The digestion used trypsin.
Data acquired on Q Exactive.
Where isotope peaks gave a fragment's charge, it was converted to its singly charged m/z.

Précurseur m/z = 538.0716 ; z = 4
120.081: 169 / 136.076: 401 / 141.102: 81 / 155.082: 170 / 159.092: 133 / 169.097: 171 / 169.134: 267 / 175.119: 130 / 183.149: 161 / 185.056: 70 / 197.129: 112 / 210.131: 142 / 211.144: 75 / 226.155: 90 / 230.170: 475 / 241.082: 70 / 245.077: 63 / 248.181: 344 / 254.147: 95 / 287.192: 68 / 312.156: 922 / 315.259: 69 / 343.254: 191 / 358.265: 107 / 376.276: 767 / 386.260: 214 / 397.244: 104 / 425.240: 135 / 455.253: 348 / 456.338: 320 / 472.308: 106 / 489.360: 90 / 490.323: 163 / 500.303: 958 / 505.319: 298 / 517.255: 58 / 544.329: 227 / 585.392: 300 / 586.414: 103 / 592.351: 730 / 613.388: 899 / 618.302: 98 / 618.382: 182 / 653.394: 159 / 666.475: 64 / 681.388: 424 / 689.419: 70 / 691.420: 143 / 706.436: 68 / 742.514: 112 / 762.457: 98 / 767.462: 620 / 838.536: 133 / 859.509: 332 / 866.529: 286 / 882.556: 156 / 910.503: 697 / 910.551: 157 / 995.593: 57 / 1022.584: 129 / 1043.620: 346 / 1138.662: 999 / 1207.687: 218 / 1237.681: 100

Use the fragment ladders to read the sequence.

Precursor neutral mass is 2148.257 Da (m/z 538.0716, charge state 4+).

y series, C-terminal residue first, counted from water plus a proton (19.018):
y1 376.276: +357.258 = K(+229.16)
y2 505.319: +129.043 = E
y3 592.351: +87.032 = S
y4 691.420: +99.069 = V
y5 762.457: +71.037 = A
y6 859.509: +97.052 = P
Delta (MH+ - last y): 1289.76 = an unresolved gap

b series, read from the N-terminus, beginning at a proton (1.007):
b1 287.192: +286.185 = G with the terminal +229.16
b2 386.260: +99.068 = V
b3 500.303: +114.043 = N
b4 613.388: +113.085 = L/I
b6 767.462: +154.074 = tentatively G + P, order unknown
b7 866.529: +99.067 = V

Given the precursor mass, the b ion at 866.529 and the y ion at 859.509 break bonds that are 424.23 apart: an unresolved gap

The steps fix [TMT6plex]-GVNL<gap 154.074>V<gap 424.23>PAVSEK[TMT6plex], where a mass stands for residues that they leave open. Any L could be I.

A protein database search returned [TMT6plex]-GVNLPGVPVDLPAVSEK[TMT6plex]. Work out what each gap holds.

PG accounts for the 154.074 gap (calc. 154.074).
PVDL accounts for the 424.23 gap (calc. 424.232).
Its calculated mass is 2148.256 Da, and the precursor gives 2148.257.

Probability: 0.99
Interpreted peaks: {"whole tag": 230.170, "b_1": 287.192, "int(PVD)": 312.156, "a_2": 358.265, "y_1": 376.276, "b_2": 386.260, "int(PVDL)": 425.240, "a_3": 472.308, "b_3": 500.303, "y_2": 505.319, "a_4": 585.392, "y_3": 592.351, "b_4": 613.388, "y_4": 691.420, "y_5": 762.457, "b_6": 767.462, "a_7": 838.536, "y_6": 859.509, "b_7": 866.529}